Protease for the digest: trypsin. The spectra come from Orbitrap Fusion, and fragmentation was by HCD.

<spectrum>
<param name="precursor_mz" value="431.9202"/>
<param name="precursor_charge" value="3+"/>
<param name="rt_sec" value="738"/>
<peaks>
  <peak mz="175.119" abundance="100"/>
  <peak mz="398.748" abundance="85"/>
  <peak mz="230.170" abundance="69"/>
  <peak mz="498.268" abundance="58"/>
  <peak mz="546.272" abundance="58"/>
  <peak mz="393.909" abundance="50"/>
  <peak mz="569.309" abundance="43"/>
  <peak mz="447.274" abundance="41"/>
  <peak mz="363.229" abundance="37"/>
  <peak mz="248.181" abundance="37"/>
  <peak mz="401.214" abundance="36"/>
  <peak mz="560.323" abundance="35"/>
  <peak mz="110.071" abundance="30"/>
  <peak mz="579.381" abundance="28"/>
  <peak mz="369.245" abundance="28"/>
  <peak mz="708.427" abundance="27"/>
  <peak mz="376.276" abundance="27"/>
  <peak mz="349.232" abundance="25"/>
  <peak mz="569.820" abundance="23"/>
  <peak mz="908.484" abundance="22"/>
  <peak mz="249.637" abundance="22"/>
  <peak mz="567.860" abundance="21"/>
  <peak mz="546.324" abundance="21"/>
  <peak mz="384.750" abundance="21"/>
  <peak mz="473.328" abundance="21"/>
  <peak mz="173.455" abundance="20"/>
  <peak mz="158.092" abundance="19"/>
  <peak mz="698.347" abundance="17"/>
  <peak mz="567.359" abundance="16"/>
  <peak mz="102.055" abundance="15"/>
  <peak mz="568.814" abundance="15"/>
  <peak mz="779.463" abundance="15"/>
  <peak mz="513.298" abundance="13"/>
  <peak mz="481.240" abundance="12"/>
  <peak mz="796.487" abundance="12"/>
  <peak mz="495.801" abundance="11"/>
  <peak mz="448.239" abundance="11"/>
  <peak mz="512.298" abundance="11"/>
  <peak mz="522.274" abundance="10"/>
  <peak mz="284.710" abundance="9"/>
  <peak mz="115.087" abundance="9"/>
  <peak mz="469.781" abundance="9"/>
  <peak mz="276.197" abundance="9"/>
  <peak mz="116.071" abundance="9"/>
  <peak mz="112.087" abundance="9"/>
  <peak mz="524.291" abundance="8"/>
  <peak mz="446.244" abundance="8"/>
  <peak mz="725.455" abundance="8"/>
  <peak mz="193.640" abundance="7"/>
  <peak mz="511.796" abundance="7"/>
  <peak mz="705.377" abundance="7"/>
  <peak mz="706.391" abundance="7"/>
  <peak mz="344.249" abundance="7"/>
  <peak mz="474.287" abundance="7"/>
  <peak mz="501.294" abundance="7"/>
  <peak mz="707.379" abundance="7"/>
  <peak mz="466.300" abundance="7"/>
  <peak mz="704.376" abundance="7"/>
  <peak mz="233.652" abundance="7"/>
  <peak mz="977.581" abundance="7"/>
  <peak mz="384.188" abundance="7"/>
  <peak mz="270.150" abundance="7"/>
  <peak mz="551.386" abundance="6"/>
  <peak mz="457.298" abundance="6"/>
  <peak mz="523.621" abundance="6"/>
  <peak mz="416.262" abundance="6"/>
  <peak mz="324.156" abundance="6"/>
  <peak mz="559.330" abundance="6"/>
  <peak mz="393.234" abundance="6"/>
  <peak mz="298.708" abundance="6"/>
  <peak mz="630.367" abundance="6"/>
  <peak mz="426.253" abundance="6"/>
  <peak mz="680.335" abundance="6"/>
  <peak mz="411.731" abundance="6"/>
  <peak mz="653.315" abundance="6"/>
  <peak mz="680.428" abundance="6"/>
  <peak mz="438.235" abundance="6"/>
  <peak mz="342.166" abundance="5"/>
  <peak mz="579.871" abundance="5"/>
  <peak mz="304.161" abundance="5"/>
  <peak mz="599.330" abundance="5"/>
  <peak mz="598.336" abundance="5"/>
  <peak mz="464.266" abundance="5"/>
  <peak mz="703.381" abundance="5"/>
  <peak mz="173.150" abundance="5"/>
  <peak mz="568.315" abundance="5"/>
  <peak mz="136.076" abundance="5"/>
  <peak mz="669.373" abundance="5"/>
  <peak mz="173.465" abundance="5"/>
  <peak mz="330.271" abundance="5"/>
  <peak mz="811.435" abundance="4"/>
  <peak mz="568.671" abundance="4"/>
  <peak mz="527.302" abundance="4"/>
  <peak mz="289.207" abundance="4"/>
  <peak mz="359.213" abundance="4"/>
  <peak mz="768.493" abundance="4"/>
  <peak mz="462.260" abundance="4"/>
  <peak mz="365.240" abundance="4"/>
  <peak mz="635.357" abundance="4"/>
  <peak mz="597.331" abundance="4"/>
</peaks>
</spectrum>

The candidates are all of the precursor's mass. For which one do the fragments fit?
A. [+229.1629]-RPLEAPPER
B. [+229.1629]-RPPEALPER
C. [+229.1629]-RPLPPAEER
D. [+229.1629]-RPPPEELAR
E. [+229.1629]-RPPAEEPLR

A = [+229.1629]-RPLEAPPER.

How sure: 99%
Peaks accounted for: 102.055: E immonium, 112.087: R-NH3 immonium, 158.092: y1-NH3, 175.119: y1, 193.640: b1²⁺, 230.170: tag ion, 233.652: b2-NH3²⁺, 249.637: y4²⁺, 298.708: b3²⁺, 304.161: y2, 324.156: PPE internal, 363.229: b4²⁺, 384.188: y3-NH3, 398.748: b5²⁺, 401.214: y3, 447.274: b6²⁺, 466.300: b2-NH3, 481.240: y4-NH3, 495.801: b7²⁺, 498.268: y4, 560.323: b8²⁺, 569.309: y5, 579.381: b3-NH3, 680.335: y6-H2O, 698.347: y6, 708.427: b4-NH3, 725.455: b4, 768.493: a5, 779.463: b5-NH3, 796.487: b5, 811.435: y7, 908.484: y8